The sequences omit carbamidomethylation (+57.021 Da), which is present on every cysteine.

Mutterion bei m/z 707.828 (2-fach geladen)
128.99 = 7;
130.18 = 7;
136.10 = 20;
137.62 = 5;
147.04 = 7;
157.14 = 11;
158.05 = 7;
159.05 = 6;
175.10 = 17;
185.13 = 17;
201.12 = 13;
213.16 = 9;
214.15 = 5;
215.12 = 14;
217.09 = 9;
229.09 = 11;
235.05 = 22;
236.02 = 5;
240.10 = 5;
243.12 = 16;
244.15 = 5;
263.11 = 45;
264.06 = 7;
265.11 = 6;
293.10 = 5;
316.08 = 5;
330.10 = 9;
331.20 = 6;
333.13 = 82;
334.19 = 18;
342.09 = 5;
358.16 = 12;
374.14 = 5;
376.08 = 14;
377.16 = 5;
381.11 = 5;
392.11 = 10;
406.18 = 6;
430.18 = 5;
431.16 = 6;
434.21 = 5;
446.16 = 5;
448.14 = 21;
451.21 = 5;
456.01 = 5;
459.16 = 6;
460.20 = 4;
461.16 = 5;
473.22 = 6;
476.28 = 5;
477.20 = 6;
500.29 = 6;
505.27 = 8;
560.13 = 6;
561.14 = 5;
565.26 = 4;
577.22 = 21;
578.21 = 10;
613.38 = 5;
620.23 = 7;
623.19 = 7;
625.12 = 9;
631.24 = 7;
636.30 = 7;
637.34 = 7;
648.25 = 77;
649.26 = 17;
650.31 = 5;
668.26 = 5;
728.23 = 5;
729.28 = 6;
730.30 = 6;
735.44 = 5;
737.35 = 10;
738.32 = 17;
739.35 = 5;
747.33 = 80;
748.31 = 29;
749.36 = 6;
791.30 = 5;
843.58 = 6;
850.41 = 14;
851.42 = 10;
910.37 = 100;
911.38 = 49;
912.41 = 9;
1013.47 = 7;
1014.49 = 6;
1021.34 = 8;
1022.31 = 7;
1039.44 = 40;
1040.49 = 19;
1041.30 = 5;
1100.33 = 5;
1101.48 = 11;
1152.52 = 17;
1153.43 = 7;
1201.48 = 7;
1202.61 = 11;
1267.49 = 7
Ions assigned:
| m/z | ion |
|---|---|
| 175.10 | y1+ +R |
| 333.13 | y3+ +GT |
| 448.14 | y4+ +D |
| 577.22 | y5+ +E |
| 648.25 | y6+ +A |
| 747.33 | y7+ +V |
| 374.14 | y7++ |
| 910.37 | y8+ +Y |
| 1039.44 | y9+ +E |
| 1152.52 | y10+ +L |
| 1267.49 | y11+ +D |
| 263.11 | b2+ +FD |
| 376.08 | b3+ +L |
| 505.27 | b4+ +E |
| 668.26 | b5+ +Y |
| 157.14 | y1-H2O+ |
| 430.18 | y4-H2O+ |
| 431.16 | y4-NH3+ |
| 560.13 | y5-NH3+ |
| 631.24 | y6-NH3+ |
| 729.28 | y7-H2O+ |
| 730.30 | y7-NH3+ |
| 1021.34 | y9-H2O+ |
| 358.16 | b3-H2O+ |
| 235.05 | a2+ |
| 477.20 | a4+ |
| 136.10 | immonium Y |
| 377.16 | b3+ M+1 |
| 578.21 | y5+ M+1 |
| 649.26 | y6+ M+1 |
| 748.31 | y7+ M+1 |
| 911.38 | y8+ M+1 |
| 1022.31 | y9-H2O+ M+1 |
| 1040.49 | y9+ M+1 |
| 1153.43 | y10+ M+1 |
Peptide matches:
- FDLEYVAEDGTR: 99%
Share of listed intensity explained: 63% | Protein match: Threonine--tRNA ligase (thrS, Q115S7) | Location: 463-474 | Species: Trichodesmium erythraeum

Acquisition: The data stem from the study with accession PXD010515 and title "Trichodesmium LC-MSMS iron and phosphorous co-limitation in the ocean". The sample was prepared from Trichodesmium erythraeum IMS101. Proteins extracted, embedded in polyacrylamide tube gel, reduced, alkylated, trypsin digested, peptides extracted; label-free LC-MS/MS on Orbitrap Fusion. Sample details: strain: IMS101. Peptides were produced with trypsin as the protease. Instrument | Orbitrap Fusion. Expect fragment mass errors of up to 0.5 m/z.